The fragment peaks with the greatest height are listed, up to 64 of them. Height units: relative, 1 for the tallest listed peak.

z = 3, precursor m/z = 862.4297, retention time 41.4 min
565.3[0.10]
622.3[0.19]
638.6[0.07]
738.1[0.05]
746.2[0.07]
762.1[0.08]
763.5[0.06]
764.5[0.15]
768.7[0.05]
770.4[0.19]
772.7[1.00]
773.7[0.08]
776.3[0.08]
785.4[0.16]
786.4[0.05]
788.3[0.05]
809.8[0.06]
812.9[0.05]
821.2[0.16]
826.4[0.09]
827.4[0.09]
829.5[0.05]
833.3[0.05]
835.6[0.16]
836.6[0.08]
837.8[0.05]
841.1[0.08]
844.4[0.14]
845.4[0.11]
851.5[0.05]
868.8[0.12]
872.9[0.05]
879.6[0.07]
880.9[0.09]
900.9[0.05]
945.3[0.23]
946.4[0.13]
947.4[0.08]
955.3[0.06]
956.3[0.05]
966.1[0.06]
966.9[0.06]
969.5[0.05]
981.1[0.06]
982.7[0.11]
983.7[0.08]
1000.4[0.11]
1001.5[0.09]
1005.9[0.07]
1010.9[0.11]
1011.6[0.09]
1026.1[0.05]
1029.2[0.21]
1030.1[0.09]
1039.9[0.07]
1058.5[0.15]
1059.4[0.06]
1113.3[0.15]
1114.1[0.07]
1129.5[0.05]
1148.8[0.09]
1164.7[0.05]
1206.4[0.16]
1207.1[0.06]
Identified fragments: y(5) (565.3), y(6) +G (622.3), y(7) +Y (785.4), y(8) +C(cam) (945.3), y(9) +L (1058.5), y(10) +A (1129.5), b(8) (844.4), b(14) 2+ (764.5), b(15) 2+ +L (821.2), b(17) 2+ +C(cam)Y (982.7), b(18) 2+ +G (1010.9), b(21) 2+ +GM(ox)A (1148.8), b(22) 2+ +D (1206.4), b(8)-H2O (826.4), b(20) 2+ or y(20) 2+ (1113.3), y(7) isotope (786.4), y(8) isotope (946.4), y(9) isotope (1059.4)
Possible identities:
1. VLFKPGTTQIEELALC(cam)YGGM(ox)ADR (prob. 0.99)
Chemical formula: C113H181N29O36S2
Precursor mass error: +0.3 ppm
Share of listed intensity explained: 34%
Bond coverage: 9 of 22
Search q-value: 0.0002
Species: Equus caballus
Precursor neutral mass: 2584.267 Da

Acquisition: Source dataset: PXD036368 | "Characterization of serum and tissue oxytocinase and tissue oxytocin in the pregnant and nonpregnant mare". The biological source of the sample is Equus caballus. The digest was prepared with trypsin. Data were collected on Orbitrap Fusion. The fragment scans are low resolution (about ±0.5 m/z).